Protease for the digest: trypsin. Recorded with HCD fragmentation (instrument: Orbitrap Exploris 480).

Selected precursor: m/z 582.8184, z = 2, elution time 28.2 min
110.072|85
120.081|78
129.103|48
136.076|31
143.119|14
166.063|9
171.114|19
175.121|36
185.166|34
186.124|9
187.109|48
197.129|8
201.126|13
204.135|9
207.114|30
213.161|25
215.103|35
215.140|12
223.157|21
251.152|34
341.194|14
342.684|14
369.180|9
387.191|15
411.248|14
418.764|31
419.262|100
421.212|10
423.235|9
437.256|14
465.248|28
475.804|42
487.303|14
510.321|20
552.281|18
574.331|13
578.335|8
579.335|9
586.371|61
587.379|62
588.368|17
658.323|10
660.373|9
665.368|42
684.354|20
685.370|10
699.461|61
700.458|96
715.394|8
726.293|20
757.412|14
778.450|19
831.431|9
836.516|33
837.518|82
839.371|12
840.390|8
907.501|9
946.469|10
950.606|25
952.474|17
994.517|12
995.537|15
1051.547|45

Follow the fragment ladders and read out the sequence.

The precursor appears at m/z 582.8184 with charge 2+; its neutral mass is 1163.622 Da.

Beginning at water plus a proton (19.018), read the y ions from the C-terminus:
y1 175.121: +156.103 = R
y3 423.235: +248.114 = possibly F + T
y4 552.281: +129.046 = E
y5 665.368: +113.087 = L/I
y6 778.450: +113.082 = L/I
y7 907.501: +129.051 = E
y8 994.517: +87.016 = S
y9 1051.547: +57.030 = G
What is left from the last y ion to MH+: 113.08 = L/I

The b ladder begins at 1.007 (a proton) and is read from the N-terminus:
b2 171.114: +170.107 = possibly A + V, or G + L/I
b4 387.191: +216.077 = possibly C + L/I, or D + T, or E + S

Putting the steps together: LGSELLE[gap 248.114]R. This is not a full sequence. L is written for L/I.

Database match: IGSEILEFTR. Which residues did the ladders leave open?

248.114 Da is FT, whose residues add up to 248.116.
The peptide's calculated mass is 1163.619 Da.

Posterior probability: 99%
Fragment ions: y1 (175.121), y3 (423.235), y4 (552.281), y5 (665.368), y6 (778.450), y7 (907.501), y8 (994.517), y9 (1051.547), b2 (171.114), b4 (387.191), b4-H2O (369.180), a2 (143.119), imm F (120.081)
Likely also present: DVLHIVQAIR, charge 2, m/z 582.35; its peaks: b2 (215.103), b4 (465.248), y4 (487.303), b5 (578.335), y5 (586.371), y7 (836.516)